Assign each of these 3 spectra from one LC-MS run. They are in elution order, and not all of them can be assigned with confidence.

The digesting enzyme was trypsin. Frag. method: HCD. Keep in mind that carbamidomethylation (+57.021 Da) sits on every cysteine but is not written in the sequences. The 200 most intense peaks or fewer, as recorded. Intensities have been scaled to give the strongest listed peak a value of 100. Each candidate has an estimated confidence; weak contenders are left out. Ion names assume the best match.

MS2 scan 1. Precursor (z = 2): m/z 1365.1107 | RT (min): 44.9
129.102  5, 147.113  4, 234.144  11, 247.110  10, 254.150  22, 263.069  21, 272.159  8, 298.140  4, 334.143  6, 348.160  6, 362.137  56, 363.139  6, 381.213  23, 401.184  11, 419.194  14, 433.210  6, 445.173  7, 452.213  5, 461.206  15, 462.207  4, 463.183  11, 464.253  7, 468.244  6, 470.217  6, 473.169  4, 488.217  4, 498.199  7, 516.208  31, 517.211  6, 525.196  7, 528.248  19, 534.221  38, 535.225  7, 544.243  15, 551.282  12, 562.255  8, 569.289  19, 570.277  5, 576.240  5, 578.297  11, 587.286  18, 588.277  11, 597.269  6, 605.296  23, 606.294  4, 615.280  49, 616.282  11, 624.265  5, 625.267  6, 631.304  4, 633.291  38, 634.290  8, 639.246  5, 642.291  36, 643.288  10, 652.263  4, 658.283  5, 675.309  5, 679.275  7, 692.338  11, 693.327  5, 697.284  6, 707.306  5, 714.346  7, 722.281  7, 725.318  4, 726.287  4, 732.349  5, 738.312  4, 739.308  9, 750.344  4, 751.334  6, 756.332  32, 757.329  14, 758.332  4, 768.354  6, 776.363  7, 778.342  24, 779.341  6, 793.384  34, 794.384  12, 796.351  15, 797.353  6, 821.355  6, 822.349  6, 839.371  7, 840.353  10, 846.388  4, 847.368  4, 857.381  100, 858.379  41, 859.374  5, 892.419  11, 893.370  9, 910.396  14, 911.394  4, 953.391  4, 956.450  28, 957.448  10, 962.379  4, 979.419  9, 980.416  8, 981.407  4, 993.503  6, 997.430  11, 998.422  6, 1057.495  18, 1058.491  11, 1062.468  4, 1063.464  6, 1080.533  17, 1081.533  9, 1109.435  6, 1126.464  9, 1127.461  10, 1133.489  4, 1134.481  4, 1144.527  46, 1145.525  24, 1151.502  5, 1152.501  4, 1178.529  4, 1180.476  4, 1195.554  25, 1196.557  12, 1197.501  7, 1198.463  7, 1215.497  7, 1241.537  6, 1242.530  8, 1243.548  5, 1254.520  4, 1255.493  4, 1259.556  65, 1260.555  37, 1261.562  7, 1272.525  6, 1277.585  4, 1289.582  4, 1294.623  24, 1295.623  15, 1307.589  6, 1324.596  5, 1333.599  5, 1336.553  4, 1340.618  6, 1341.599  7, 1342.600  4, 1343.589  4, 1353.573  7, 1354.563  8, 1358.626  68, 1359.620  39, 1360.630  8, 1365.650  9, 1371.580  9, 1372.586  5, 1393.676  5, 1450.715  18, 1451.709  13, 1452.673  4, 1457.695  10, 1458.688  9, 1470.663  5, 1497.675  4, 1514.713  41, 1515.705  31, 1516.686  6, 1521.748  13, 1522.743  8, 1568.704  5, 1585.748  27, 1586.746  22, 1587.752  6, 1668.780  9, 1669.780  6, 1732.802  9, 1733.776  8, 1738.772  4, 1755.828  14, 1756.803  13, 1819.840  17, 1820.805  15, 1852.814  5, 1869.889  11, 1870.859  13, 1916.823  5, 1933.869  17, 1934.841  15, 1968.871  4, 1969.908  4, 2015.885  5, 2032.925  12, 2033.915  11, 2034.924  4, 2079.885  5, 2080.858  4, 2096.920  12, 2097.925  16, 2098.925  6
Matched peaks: 147.11 y_1 +K; 234.14 y_2 +S; 381.21 y_3 +F; 528.25 y_4 +M[Oxidation]; 642.29 y_5 +N; 756.33 y_6 +N; 857.38 y_7 +T; 956.45 y_8 +V; 1057.50 y_9 +T; 1144.53 y_10 +S; 1259.56 y_11 +D; 1358.63 y_12 +V; 1457.70 y_13 +V; 1514.71 y_14 +G; 1585.75 y_15 +A; 793.38 y_15++; 272.16 b_3 +ATV; 1215.50 b_11; 1272.53 b_12 +G; 1371.58 b_13 +V; 1470.66 b_14 +V; 129.10 y_1-H2O; 464.25 y_4-CH4SO; 625.27 y_5-NH3; 692.34 y_6-CH4SO; 739.31 y_6-NH3; 839.37 y_7-H2O; 840.35 y_7-NH3; 993.50 y_9-CH4SO; 1080.53 y_10-CH4SO; 1195.55 y_11-CH4SO; 1241.54 y_11-H2O; 1242.53 y_11-NH3; 1294.62 y_12-CH4SO; 1340.62 y_12-H2O; 1341.60 y_12-NH3; 1450.72 y_14-CH4SO; 1497.68 y_14-NH3; 1521.75 y_15-CH4SO; 254.15 b_3-H2O; 1198.46 b_11-NH3; 1254.52 b_12-H2O; 1255.49 b_12-NH3; 1353.57 b_13-H2O; 1354.56 b_13-NH3; 1343.59 a_13; 858.38 y_7 13C; 957.45 y_8 13C; 1058.49 y_9 13C; 1081.53 y_10-CH4SO 13C; 1145.53 y_10 13C; 1196.56 y_11-CH4SO 13C; 1260.56 y_11 13C; 1261.56 y_11 13C2; 1295.62 y_12-CH4SO 13C; 1342.60 y_12-NH3 13C; 1359.62 y_12 13C; 1360.63 y_12 13C2; 1372.59 b_13 13C; 1451.71 y_14-CH4SO 13C; 1458.69 y_13 13C; 1515.71 y_14 13C; 1522.74 y_15-CH4SO 13C; 1586.75 y_15 13C; 1587.75 y_15 13C2
Top candidate: ATVMDVYNSM[Dioxidation]AGVVDSTVTNNM[Oxidation]FSK (confidence 0.45) or ATVM[Dioxidation]DVYNSMAGVVDSTVTNNM[Oxidation]FSK (confidence 0.45)
These differ only in where the modification sits.

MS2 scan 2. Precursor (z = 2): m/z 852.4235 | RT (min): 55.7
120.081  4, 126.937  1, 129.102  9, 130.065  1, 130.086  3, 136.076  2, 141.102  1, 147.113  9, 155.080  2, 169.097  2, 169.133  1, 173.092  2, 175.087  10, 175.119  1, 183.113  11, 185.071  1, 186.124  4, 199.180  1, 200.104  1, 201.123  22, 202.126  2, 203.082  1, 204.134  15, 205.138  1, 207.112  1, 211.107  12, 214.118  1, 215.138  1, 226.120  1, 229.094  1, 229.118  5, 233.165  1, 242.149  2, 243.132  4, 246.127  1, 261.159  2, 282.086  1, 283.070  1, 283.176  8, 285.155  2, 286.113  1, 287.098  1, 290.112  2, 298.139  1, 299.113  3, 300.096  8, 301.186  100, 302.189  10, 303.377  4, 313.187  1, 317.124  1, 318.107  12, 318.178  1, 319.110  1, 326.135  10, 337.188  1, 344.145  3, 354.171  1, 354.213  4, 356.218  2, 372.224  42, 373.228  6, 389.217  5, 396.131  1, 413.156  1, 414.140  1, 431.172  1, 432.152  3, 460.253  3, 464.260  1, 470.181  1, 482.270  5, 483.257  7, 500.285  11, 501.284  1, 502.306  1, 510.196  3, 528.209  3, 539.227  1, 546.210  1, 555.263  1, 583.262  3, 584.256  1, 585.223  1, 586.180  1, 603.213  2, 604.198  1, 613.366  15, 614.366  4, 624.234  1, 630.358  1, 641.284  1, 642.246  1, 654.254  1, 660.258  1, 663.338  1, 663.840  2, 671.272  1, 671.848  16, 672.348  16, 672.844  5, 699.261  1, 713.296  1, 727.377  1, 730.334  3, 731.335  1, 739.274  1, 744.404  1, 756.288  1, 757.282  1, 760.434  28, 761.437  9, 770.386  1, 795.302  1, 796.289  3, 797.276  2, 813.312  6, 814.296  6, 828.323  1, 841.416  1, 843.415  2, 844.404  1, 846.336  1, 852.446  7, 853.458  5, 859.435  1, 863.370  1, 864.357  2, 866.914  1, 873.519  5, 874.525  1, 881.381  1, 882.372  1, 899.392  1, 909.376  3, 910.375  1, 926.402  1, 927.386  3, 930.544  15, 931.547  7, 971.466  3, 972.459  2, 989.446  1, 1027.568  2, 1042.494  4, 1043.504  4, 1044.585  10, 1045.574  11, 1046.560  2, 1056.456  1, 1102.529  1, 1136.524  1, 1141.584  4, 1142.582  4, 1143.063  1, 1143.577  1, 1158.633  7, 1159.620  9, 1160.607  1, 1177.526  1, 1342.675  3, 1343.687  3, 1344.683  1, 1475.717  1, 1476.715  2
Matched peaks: 147.11 y_1 +K; 204.13 y_2 +G; 301.19 y_3 +P; 372.22 y_4 +A; 500.29 y_5 +Q; 613.37 y_6 +L; 760.43 y_7 +F; 873.52 y_8 +I; 930.54 y_9 +G; 1044.59 y_10 +N; 1158.63 y_11 +N; 1475.72 y_13 +DW[Oxidation]; 229.12 b_2 +EV; 344.15 b_3 +D; 660.26 b_5 +W[Oxidation]N; 129.10 y_1-H2O; 130.09 y_1-NH3; 186.12 y_2-H2O; 283.18 y_3-H2O; 354.21 y_4-H2O; 483.26 y_5-NH3; 1343.69 y_12-NH3; 672.35 y_12-NH3++; 211.11 b_2-H2O; 326.14 b_3-H2O; 528.21 b_4-H2O; 642.25 b_5-H2O; 756.29 b_6-H2O; 757.28 b_6-NH3; 813.31 b_7-H2O; 814.30 b_7-NH3; 926.40 b_8-H2O; 927.39 b_8-NH3; 201.12 a_2; 843.42 precursor-H2O++; 141.10 internal-AP-CO; 155.08 internal-PG; 169.10 internal-AP; 200.10 internal-QA; 226.12 internal-APG; 229.09 internal-NN; 233.17 internal-IF-CO; 242.15 internal-LQ; 261.16 internal-IF; 285.16 internal-NGI; 286.11 internal-NNG; 290.11 internal-DW[Oxidation]-CO; 313.19 internal-LQA; 317.12 internal-W[Oxidation]N; 318.11 internal-DW[Oxidation]; 318.18 internal-GIF; 389.22 internal-FLQ; 432.15 internal-DW[Oxidation]N; 460.25 internal-FLQA; 502.31 internal-IFLQ; 120.08 imm. F; 202.13 a_2 13C; 205.14 y_2 13C; 302.19 y_3 13C; 319.11 internal-DW[Oxidation] 13C; 373.23 y_4 13C; 501.28 y_5 13C; 614.37 y_6 13C; 672.84 y_12-NH3++ 13C; 761.44 y_7 13C; 874.53 y_8 13C; 931.55 y_9 13C; 1344.68 y_12-NH3 13C
Top candidate: EVDW[Oxidation]NNGIFLQAPGK (confidence 0.90)

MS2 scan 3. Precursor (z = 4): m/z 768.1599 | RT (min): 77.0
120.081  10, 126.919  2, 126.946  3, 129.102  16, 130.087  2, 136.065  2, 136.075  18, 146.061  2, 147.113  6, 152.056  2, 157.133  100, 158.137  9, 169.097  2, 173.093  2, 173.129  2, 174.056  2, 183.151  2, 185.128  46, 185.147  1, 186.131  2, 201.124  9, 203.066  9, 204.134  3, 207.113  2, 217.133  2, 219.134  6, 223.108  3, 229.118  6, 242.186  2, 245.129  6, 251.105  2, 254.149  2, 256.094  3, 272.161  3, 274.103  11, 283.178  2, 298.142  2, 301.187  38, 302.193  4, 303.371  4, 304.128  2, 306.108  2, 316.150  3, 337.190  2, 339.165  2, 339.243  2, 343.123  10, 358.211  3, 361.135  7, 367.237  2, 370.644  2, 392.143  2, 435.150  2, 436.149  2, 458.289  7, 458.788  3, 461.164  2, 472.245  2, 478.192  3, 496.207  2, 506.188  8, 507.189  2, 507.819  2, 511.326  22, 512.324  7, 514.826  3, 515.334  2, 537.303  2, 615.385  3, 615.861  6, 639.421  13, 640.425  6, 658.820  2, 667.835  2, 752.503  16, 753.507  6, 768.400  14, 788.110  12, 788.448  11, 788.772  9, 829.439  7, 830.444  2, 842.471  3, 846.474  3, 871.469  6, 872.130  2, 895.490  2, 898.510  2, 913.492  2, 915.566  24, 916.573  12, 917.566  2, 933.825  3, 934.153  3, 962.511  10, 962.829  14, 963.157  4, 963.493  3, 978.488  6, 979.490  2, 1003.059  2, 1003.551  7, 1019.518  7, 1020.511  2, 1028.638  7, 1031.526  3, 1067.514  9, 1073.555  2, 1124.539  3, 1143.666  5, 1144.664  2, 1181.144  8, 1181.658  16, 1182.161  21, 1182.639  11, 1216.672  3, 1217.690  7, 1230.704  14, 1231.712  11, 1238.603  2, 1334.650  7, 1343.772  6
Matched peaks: 147.11 y_1 +K; 204.13 y_2 +G; 301.19 y_3 +P; 511.33 y_5 +PL; 639.42 y_6 +K; 752.50 y_7 +L; 915.57 y_8 +Y; 458.29 y_8++; 1028.64 y_9 +I; 514.83 y_9++; 1143.67 y_10 +D; 1230.70 y_11 +S; 615.86 y_11++; 1343.77 y_12 +L; 1003.06 y_17++; 1181.66 y_20++ +PFI; 788.11 y_20+++; 842.47 y_21+++ +Y; 871.47 y_22+++ +S; 962.51 y_25+++ +SDA; 185.13 b_2 +AL; 272.16 b_3 +S; 129.10 y_1-H2O; 130.09 y_1-NH3; 283.18 y_3-H2O; 254.15 b_3-H2O; 157.13 a_2; 173.13 internal-LS-CO; 201.12 internal-LS; 203.07 internal-SD; 217.13 internal-PF-CO; 223.11 internal-SY-CO; 229.12 internal-DI; 242.19 internal-IK; 245.13 internal-PF; 251.11 internal-SY; 256.09 internal-SDA-H2O; 274.10 internal-SDA; 298.14 internal-LSD-H2O; 306.11 internal-DW[Trp->Kynurenin]; 316.15 internal-LSD; 358.21 internal-PFI; 361.14 internal-SDAS; 120.08 imm. F; 136.08 imm. Y; 158.14 a_2 13C; 186.13 b_2 13C; 302.19 y_3 13C; 458.79 y_8++ 13C; 512.32 y_5 13C; 640.43 y_6 13C; 753.51 y_7 13C; 788.45 y_20+++ 13C; 916.57 y_8 13C; 1144.66 y_10 13C; 1182.16 y_20++ 13C; 1231.71 y_11 13C
Top candidate: ALSDASYPFIKDIDW[Trp->Kynurenin]LSDIYLKPLPGK (confidence 0.80)